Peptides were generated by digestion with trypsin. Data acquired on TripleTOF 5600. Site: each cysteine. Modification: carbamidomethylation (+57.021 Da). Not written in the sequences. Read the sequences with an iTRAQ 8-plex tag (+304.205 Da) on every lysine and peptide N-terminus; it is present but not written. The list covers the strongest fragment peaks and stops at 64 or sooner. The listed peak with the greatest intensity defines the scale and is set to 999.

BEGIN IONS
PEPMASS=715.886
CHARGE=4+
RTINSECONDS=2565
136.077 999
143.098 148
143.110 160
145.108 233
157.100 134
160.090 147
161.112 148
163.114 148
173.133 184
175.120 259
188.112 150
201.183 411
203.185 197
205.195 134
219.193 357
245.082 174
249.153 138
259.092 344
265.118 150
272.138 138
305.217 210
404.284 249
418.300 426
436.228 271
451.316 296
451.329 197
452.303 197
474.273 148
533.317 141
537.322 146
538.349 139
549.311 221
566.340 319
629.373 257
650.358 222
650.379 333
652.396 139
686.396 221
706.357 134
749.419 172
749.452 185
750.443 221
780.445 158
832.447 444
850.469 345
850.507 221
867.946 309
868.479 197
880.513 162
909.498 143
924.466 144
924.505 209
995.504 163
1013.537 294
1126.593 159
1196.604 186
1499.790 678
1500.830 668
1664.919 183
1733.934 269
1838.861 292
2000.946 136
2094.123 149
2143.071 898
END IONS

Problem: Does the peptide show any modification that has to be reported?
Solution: Negative.

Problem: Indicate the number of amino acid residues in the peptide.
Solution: The peptide has 18 residues.

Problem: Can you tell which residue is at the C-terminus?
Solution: R = arginine.

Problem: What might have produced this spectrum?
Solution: KLYEDNEYALYTVTLFNR [99%]

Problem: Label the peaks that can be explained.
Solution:
ion	m/z
y1	175.12
y3	436.23
y4	549.31
y5	650.36
y6	749.42
y7	850.47
y8	1013.54
b5^2	629.37
b6^2	686.40
b7	1500.83
b8^2	832.45
b9^2	867.95
b10^2	924.51
y2-17	272.14
b12-18	2094.12
imm(Y)	136.08

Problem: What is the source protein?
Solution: V-type proton ATPase subunit C (Ahy_B06g084560, A0A444YS81), residues 223 to 240 (other genes whose proteins hold it: 1).

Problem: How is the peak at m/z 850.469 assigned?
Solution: Assignment for m/z 850.469: y7, i.e. the last 7 residues (TVTLFNR), charge 1+.

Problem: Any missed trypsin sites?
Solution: Number missed: 1, directly after K1.

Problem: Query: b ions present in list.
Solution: b5, b6, b7, b8, b9 and b10.